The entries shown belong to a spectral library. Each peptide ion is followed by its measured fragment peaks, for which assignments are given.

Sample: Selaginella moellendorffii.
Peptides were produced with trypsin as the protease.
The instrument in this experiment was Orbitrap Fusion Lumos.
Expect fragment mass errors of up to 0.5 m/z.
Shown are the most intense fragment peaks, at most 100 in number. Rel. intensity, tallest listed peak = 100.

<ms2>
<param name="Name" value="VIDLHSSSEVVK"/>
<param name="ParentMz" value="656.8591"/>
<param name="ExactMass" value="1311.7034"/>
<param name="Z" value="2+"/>
<msms>
<Peak mz="328.30" intensity="18" ion="b3"/>
<Peak mz="329.34" intensity="3"/>
<Peak mz="413.37" intensity="6"/>
<Peak mz="427.92" intensity="5"/>
<Peak mz="436.93" intensity="16" ion="y8(2+)"/>
<Peak mz="437.74" intensity="3"/>
<Peak mz="441.50" intensity="4" ion="b4"/>
<Peak mz="474.44" intensity="3" ion="y4"/>
<Peak mz="476.05" intensity="3"/>
<Peak mz="484.56" intensity="9" ion="y9-18(2+)"/>
<Peak mz="493.48" intensity="18" ion="y9(2+)"/>
<Peak mz="520.57" intensity="4"/>
<Peak mz="533.51" intensity="7"/>
<Peak mz="534.50" intensity="4"/>
<Peak mz="541.68" intensity="7"/>
<Peak mz="542.45" intensity="6"/>
<Peak mz="547.98" intensity="3"/>
<Peak mz="550.79" intensity="65" ion="y10(2+)"/>
<Peak mz="551.47" intensity="28"/>
<Peak mz="561.46" intensity="8"/>
<Peak mz="566.84" intensity="3"/>
<Peak mz="572.42" intensity="3"/>
<Peak mz="578.43" intensity="29" ion="b5"/>
<Peak mz="579.46" intensity="4" ion="b5 iso1"/>
<Peak mz="584.16" intensity="4"/>
<Peak mz="592.21" intensity="3"/>
<Peak mz="597.74" intensity="8"/>
<Peak mz="598.74" intensity="4"/>
<Peak mz="599.92" intensity="3"/>
<Peak mz="604.25" intensity="15"/>
<Peak mz="605.18" intensity="4"/>
<Peak mz="606.43" intensity="6"/>
<Peak mz="607.57" intensity="24" ion="y11(2+)"/>
<Peak mz="608.60" intensity="3"/>
<Peak mz="612.60" intensity="5"/>
<Peak mz="619.48" intensity="3"/>
<Peak mz="620.62" intensity="4"/>
<Peak mz="621.78" intensity="3"/>
<Peak mz="622.67" intensity="5"/>
<Peak mz="624.97" intensity="8"/>
<Peak mz="625.93" intensity="4"/>
<Peak mz="627.22" intensity="4"/>
<Peak mz="629.60" intensity="11"/>
<Peak mz="630.50" intensity="5"/>
<Peak mz="634.09" intensity="4"/>
<Peak mz="635.28" intensity="5"/>
<Peak mz="636.29" intensity="4"/>
<Peak mz="637.43" intensity="4"/>
<Peak mz="638.32" intensity="4"/>
<Peak mz="639.16" intensity="28"/>
<Peak mz="640.26" intensity="10"/>
<Peak mz="642.14" intensity="6"/>
<Peak mz="644.95" intensity="11"/>
<Peak mz="645.68" intensity="3"/>
<Peak mz="647.17" intensity="21"/>
<Peak mz="648.27" intensity="100" ion="precursor-18(2+)"/>
<Peak mz="649.50" intensity="5"/>
<Peak mz="699.78" intensity="5"/>
<Peak mz="725.12" intensity="3"/>
<Peak mz="726.51" intensity="4"/>
<Peak mz="728.62" intensity="5"/>
<Peak mz="735.50" intensity="73" ion="y7"/>
<Peak mz="736.51" intensity="29" ion="y7 iso1"/>
<Peak mz="738.35" intensity="3"/>
<Peak mz="748.24" intensity="4"/>
<Peak mz="749.89" intensity="3"/>
<Peak mz="758.65" intensity="7"/>
<Peak mz="763.37" intensity="3"/>
<Peak mz="770.31" intensity="23"/>
<Peak mz="771.21" intensity="3"/>
<Peak mz="784.69" intensity="3"/>
<Peak mz="792.12" intensity="3"/>
<Peak mz="803.10" intensity="3"/>
<Peak mz="812.30" intensity="5"/>
<Peak mz="820.83" intensity="6"/>
<Peak mz="835.65" intensity="3"/>
<Peak mz="838.35" intensity="3"/>
<Peak mz="839.72" intensity="5" ion="b8"/>
<Peak mz="854.66" intensity="4" ion="y8-18"/>
<Peak mz="855.52" intensity="6"/>
<Peak mz="872.65" intensity="82" ion="y8"/>
<Peak mz="873.59" intensity="30" ion="y8 iso1"/>
<Peak mz="874.34" intensity="3"/>
<Peak mz="885.05" intensity="9"/>
<Peak mz="885.69" intensity="6"/>
<Peak mz="950.65" intensity="4" ion="b9-18"/>
<Peak mz="954.67" intensity="6"/>
<Peak mz="955.61" intensity="3"/>
<Peak mz="968.69" intensity="12" ion="b9"/>
<Peak mz="969.66" intensity="8" ion="b9 iso1"/>
<Peak mz="985.74" intensity="12" ion="y9"/>
<Peak mz="986.75" intensity="6" ion="y9 iso1"/>
<Peak mz="1053.72" intensity="3"/>
<Peak mz="1067.75" intensity="23" ion="b10"/>
<Peak mz="1068.75" intensity="9" ion="b10 iso1"/>
<Peak mz="1082.85" intensity="4"/>
<Peak mz="1100.78" intensity="43" ion="y10"/>
<Peak mz="1101.74" intensity="19" ion="y10 iso1"/>
<Peak mz="1166.81" intensity="19" ion="b11"/>
<Peak mz="1167.85" intensity="13" ion="b11 iso1"/>
</msms>
</ms2>
Confidence: firm, 99%

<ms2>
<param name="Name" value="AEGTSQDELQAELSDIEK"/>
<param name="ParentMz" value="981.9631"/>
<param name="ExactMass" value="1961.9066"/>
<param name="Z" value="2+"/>
<msms>
<Peak mz="443.32" intensity="23"/>
<Peak mz="558.55" intensity="9"/>
<Peak mz="591.57" intensity="9" ion="y5"/>
<Peak mz="596.45" intensity="10"/>
<Peak mz="642.47" intensity="31"/>
<Peak mz="704.61" intensity="9" ion="y6"/>
<Peak mz="780.19" intensity="8"/>
<Peak mz="803.55" intensity="7"/>
<Peak mz="815.67" intensity="56" ion="y7-18"/>
<Peak mz="816.79" intensity="17" ion="y7-18 iso1"/>
<Peak mz="825.70" intensity="15"/>
<Peak mz="827.04" intensity="8"/>
<Peak mz="833.68" intensity="14" ion="y7"/>
<Peak mz="845.41" intensity="9"/>
<Peak mz="857.44" intensity="8"/>
<Peak mz="858.58" intensity="7"/>
<Peak mz="859.62" intensity="8"/>
<Peak mz="865.53" intensity="30"/>
<Peak mz="866.81" intensity="41"/>
<Peak mz="867.73" intensity="9"/>
<Peak mz="870.88" intensity="17"/>
<Peak mz="882.34" intensity="10" ion="y16(2+)"/>
<Peak mz="887.21" intensity="8"/>
<Peak mz="904.83" intensity="20" ion="y8"/>
<Peak mz="905.77" intensity="11" ion="y8 iso1"/>
<Peak mz="909.76" intensity="8"/>
<Peak mz="913.79" intensity="8" ion="b9-18"/>
<Peak mz="914.76" intensity="8"/>
<Peak mz="915.69" intensity="11"/>
<Peak mz="922.91" intensity="12"/>
<Peak mz="931.33" intensity="7"/>
<Peak mz="932.46" intensity="8"/>
<Peak mz="936.33" intensity="12"/>
<Peak mz="937.39" intensity="7"/>
<Peak mz="938.33" intensity="14"/>
<Peak mz="939.16" intensity="11"/>
<Peak mz="940.18" intensity="14"/>
<Peak mz="941.35" intensity="10"/>
<Peak mz="942.38" intensity="11"/>
<Peak mz="945.66" intensity="21"/>
<Peak mz="946.59" intensity="7"/>
<Peak mz="947.55" intensity="8"/>
<Peak mz="948.73" intensity="7"/>
<Peak mz="950.23" intensity="10"/>
<Peak mz="952.12" intensity="8"/>
<Peak mz="954.97" intensity="16"/>
<Peak mz="955.85" intensity="9"/>
<Peak mz="957.84" intensity="7"/>
<Peak mz="958.75" intensity="9"/>
<Peak mz="960.10" intensity="19"/>
<Peak mz="961.37" intensity="26"/>
<Peak mz="963.58" intensity="39"/>
<Peak mz="964.85" intensity="31"/>
<Peak mz="965.80" intensity="9"/>
<Peak mz="966.72" intensity="12"/>
<Peak mz="968.27" intensity="10"/>
<Peak mz="969.28" intensity="15"/>
<Peak mz="972.88" intensity="9"/>
<Peak mz="1023.29" intensity="8"/>
<Peak mz="1031.88" intensity="14"/>
<Peak mz="1032.85" intensity="17" ion="y9"/>
<Peak mz="1041.70" intensity="12" ion="b10-18"/>
<Peak mz="1064.33" intensity="10"/>
<Peak mz="1067.85" intensity="9"/>
<Peak mz="1068.69" intensity="10"/>
<Peak mz="1069.62" intensity="12"/>
<Peak mz="1076.10" intensity="8"/>
<Peak mz="1077.99" intensity="10"/>
<Peak mz="1087.75" intensity="13"/>
<Peak mz="1088.66" intensity="10"/>
<Peak mz="1103.52" intensity="7"/>
<Peak mz="1114.91" intensity="12"/>
<Peak mz="1120.82" intensity="100"/>
<Peak mz="1121.78" intensity="26"/>
<Peak mz="1125.16" intensity="7"/>
<Peak mz="1130.83" intensity="9" ion="b11"/>
<Peak mz="1133.79" intensity="11"/>
<Peak mz="1144.69" intensity="8"/>
<Peak mz="1145.85" intensity="26" ion="y10"/>
<Peak mz="1159.55" intensity="13"/>
<Peak mz="1164.50" intensity="11"/>
<Peak mz="1176.80" intensity="15"/>
<Peak mz="1181.00" intensity="10"/>
<Peak mz="1186.78" intensity="8"/>
<Peak mz="1200.72" intensity="13"/>
<Peak mz="1210.94" intensity="9"/>
<Peak mz="1229.53" intensity="13"/>
<Peak mz="1234.94" intensity="7"/>
<Peak mz="1236.02" intensity="8"/>
<Peak mz="1237.48" intensity="9"/>
<Peak mz="1259.70" intensity="7" ion="b12"/>
<Peak mz="1274.98" intensity="7" ion="y11"/>
<Peak mz="1278.85" intensity="7"/>
<Peak mz="1297.95" intensity="8"/>
<Peak mz="1317.84" intensity="8"/>
<Peak mz="1322.14" intensity="11"/>
<Peak mz="1366.94" intensity="8"/>
<Peak mz="1390.06" intensity="15" ion="y12"/>
<Peak mz="1390.94" intensity="9" ion="y12 iso1"/>
<Peak mz="1405.97" intensity="7"/>
</msms>
</ms2>
Confidence: firm, 99%

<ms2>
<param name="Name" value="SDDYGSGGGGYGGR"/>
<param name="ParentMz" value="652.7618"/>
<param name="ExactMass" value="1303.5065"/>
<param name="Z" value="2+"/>
<msms>
<Peak mz="289.24" intensity="2"/>
<Peak mz="318.21" intensity="2" ion="b3"/>
<Peak mz="343.12" intensity="2"/>
<Peak mz="418.42" intensity="2"/>
<Peak mz="467.04" intensity="3"/>
<Peak mz="481.28" intensity="2" ion="b4"/>
<Peak mz="494.33" intensity="3"/>
<Peak mz="502.32" intensity="3"/>
<Peak mz="509.37" intensity="2" ion="y5"/>
<Peak mz="520.15" intensity="4"/>
<Peak mz="529.33" intensity="3"/>
<Peak mz="538.32" intensity="5" ion="b5"/>
<Peak mz="539.59" intensity="2"/>
<Peak mz="551.74" intensity="2"/>
<Peak mz="556.78" intensity="2"/>
<Peak mz="559.45" intensity="3"/>
<Peak mz="566.30" intensity="4"/>
<Peak mz="573.60" intensity="2"/>
<Peak mz="584.95" intensity="2"/>
<Peak mz="585.60" intensity="2"/>
<Peak mz="586.64" intensity="6"/>
<Peak mz="589.28" intensity="4"/>
<Peak mz="591.17" intensity="2"/>
<Peak mz="592.18" intensity="9"/>
<Peak mz="593.24" intensity="2"/>
<Peak mz="594.51" intensity="3"/>
<Peak mz="600.10" intensity="7"/>
<Peak mz="601.03" intensity="4"/>
<Peak mz="602.64" intensity="3"/>
<Peak mz="603.80" intensity="3"/>
<Peak mz="606.83" intensity="2"/>
<Peak mz="607.51" intensity="2"/>
<Peak mz="608.24" intensity="3"/>
<Peak mz="609.33" intensity="7"/>
<Peak mz="611.99" intensity="3"/>
<Peak mz="613.39" intensity="4"/>
<Peak mz="614.29" intensity="3"/>
<Peak mz="616.48" intensity="3"/>
<Peak mz="617.68" intensity="3"/>
<Peak mz="618.33" intensity="2"/>
<Peak mz="619.45" intensity="5"/>
<Peak mz="620.42" intensity="3"/>
<Peak mz="621.29" intensity="4"/>
<Peak mz="622.22" intensity="6"/>
<Peak mz="623.27" intensity="11"/>
<Peak mz="624.32" intensity="3"/>
<Peak mz="625.46" intensity="13" ion="b6"/>
<Peak mz="626.31" intensity="6" ion="b6 iso1"/>
<Peak mz="627.45" intensity="3"/>
<Peak mz="628.20" intensity="3"/>
<Peak mz="629.51" intensity="5"/>
<Peak mz="630.72" intensity="7"/>
<Peak mz="631.67" intensity="5"/>
<Peak mz="632.89" intensity="4"/>
<Peak mz="634.25" intensity="9"/>
<Peak mz="635.11" intensity="100"/>
<Peak mz="636.01" intensity="7"/>
<Peak mz="636.89" intensity="9"/>
<Peak mz="638.04" intensity="5"/>
<Peak mz="638.75" intensity="9"/>
<Peak mz="639.37" intensity="2"/>
<Peak mz="640.13" intensity="5"/>
<Peak mz="641.42" intensity="8"/>
<Peak mz="642.31" intensity="5"/>
<Peak mz="643.05" intensity="14"/>
<Peak mz="643.98" intensity="45" ion="precursor-18(2+)"/>
<Peak mz="644.96" intensity="5"/>
<Peak mz="664.72" intensity="6"/>
<Peak mz="665.48" intensity="3"/>
<Peak mz="680.53" intensity="10" ion="y8"/>
<Peak mz="681.53" intensity="3" ion="y8 iso1"/>
<Peak mz="682.39" intensity="2"/>
<Peak mz="683.82" intensity="2"/>
<Peak mz="719.36" intensity="2"/>
<Peak mz="729.42" intensity="3"/>
<Peak mz="744.70" intensity="2"/>
<Peak mz="757.07" intensity="4"/>
<Peak mz="764.20" intensity="2"/>
<Peak mz="767.57" intensity="9" ion="y9"/>
<Peak mz="768.54" intensity="2" ion="y9 iso1"/>
<Peak mz="778.48" intensity="2" ion="b9-18"/>
<Peak mz="787.35" intensity="3"/>
<Peak mz="789.25" intensity="2"/>
<Peak mz="795.16" intensity="3"/>
<Peak mz="810.83" intensity="2"/>
<Peak mz="816.85" intensity="2"/>
<Peak mz="824.59" intensity="18" ion="y10"/>
<Peak mz="825.71" intensity="7" ion="y10 iso1"/>
<Peak mz="835.60" intensity="2"/>
<Peak mz="841.57" intensity="2"/>
<Peak mz="848.74" intensity="2"/>
<Peak mz="886.46" intensity="2"/>
<Peak mz="932.71" intensity="6"/>
<Peak mz="933.46" intensity="3"/>
<Peak mz="945.32" intensity="2"/>
<Peak mz="987.68" intensity="3" ion="y11"/>
<Peak mz="998.64" intensity="2"/>
<Peak mz="1016.48" intensity="4" ion="b11"/>
<Peak mz="1028.72" intensity="2"/>
<Peak mz="1182.71" intensity="3"/>
</msms>
</ms2>
Confidence: firm, 99%